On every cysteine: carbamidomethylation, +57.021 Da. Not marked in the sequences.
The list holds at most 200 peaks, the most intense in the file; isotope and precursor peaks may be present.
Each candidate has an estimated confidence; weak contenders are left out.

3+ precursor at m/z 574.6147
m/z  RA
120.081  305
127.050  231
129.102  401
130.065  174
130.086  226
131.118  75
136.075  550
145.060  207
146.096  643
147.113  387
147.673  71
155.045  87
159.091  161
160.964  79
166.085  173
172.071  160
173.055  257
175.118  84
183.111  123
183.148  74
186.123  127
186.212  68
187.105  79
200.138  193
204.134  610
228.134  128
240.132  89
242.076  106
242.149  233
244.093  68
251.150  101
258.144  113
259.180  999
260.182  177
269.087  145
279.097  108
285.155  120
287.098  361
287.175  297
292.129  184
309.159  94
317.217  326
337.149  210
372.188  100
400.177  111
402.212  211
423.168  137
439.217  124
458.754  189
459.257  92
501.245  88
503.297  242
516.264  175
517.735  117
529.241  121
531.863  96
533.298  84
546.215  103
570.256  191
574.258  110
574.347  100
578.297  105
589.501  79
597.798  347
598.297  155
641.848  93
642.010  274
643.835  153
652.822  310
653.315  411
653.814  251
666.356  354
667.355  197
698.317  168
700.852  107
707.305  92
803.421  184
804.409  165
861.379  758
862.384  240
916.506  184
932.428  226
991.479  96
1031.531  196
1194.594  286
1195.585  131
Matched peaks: 147.113 [y1 +K] | 204.134 [y2 +G] | 317.217 [y3 +L] | 503.297 [y4 +W] | 666.356 [y5 +Y] | 803.421 [y6 +H] | 402.212 [y6^2] | 916.506 [y7 +L] | 458.754 [y7^2] | 1031.531 [y8 +D] | 516.264 [y8^2] | 1194.594 [y9 +Y] | 597.798 [y9^2] | 173.055 [b2 +N(deam)G] | 287.098 [b3 +N] | 400.177 [b4 +L] | 129.102 [y1-18] | 130.086 [y1-17] | 186.123 [y2-18] | 187.105 [y2-17] | 652.822 [y10-18^2] | 653.315 [y10-17^2] | 155.045 [b2-18] | 269.087 [b3-18] | 145.060 [a2] | 372.188 [a4] | 172.071 [GN internal] | 200.138 [NL-28 internal] | 228.134 [NL internal] | 242.149 [LQ internal] | 251.150 [LH internal] | 279.097 [YD internal] | 285.155 [GNL internal] | 292.129 [QY internal] | 529.241 [YDLH internal] | 136.075 [Y immonium] | 159.091 [W immonium] | 459.257 [y7^2 M+1] | 598.297 [y9^2 M+1] | 653.814 [y10-17^2 M+1] | 667.355 [y5 M+1]
Putative peptide: N(deam)GNLQYDLHYWLGK
Est. probability: 75%
Runners-up: NGN(deam)LQYDLHYWLGK (20%)
Positional isomers that this scan does not fully resolve.
Protein match: Gelsolin (GSN, A0A8I3P0N3) | Taxon: Canis lupus | Observed mass: 1720.822 Da

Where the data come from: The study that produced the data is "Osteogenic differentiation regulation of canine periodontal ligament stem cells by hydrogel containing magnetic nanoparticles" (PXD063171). Source organism: Canis lupus lupus. Experimental condition: material: periodontal ligament stem cells. Proteins were cut into peptides with trypsin. Spectra were acquired on Q Exactive.